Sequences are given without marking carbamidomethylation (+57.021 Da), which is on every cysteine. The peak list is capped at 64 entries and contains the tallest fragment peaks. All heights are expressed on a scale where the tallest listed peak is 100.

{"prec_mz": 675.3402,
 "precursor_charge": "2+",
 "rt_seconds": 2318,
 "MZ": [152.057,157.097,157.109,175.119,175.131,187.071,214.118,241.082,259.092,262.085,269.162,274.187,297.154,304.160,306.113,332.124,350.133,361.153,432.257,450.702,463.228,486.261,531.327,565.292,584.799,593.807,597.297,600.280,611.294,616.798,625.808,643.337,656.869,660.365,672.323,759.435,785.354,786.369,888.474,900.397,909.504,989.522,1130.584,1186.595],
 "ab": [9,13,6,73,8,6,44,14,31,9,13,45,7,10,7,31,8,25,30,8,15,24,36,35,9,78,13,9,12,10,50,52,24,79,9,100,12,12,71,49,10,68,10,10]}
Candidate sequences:
* VGGM[+15.9949]TEVEVKER, 0.99
Chemical formula: C55H96N16O21S | Calculated mass: 1348.6657 Da | Backbone bonds with an ion: 11 of 11 | Species: Ruegeria pomeroyi | Measured neutral mass: 1348.666 Da | Order not fixed by the main ion series: none
Matched peaks: 157.10 is b2, 157.11 is y1-H2O, 175.12 is y1, 214.12 is b3, 262.09 is int. GGM[+15.9949], 297.15 is b4-CH4SO, 304.16 is y2, 306.11 is int. GM[+15.9949]T, 361.15 is b4, 432.26 is y3, 486.26 is y8-H2O^2+, 531.33 is y4, 565.29 is y10-CH4SO^2+, 593.81 is y11-CH4SO^2+, 597.30 is y10^2+, 616.80 is y11-H2O^2+, 625.81 is y11^2+, 643.34 is y5-NH3, 660.37 is y5, 759.44 is y6, 888.47 is y7, 989.52 is y8
Probable co-eluting peptide: DSFVDNAHSNSR (2+), giving 350.13 is b3, 463.23 is y4, 600.28 is y5, 900.40 is y8

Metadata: Species in the dataset: Alteromonas macleodii and Ruegeria pomeroyi DSS-3. Digestion was done with trypsin. Acquisition instrument: Orbitrap Fusion.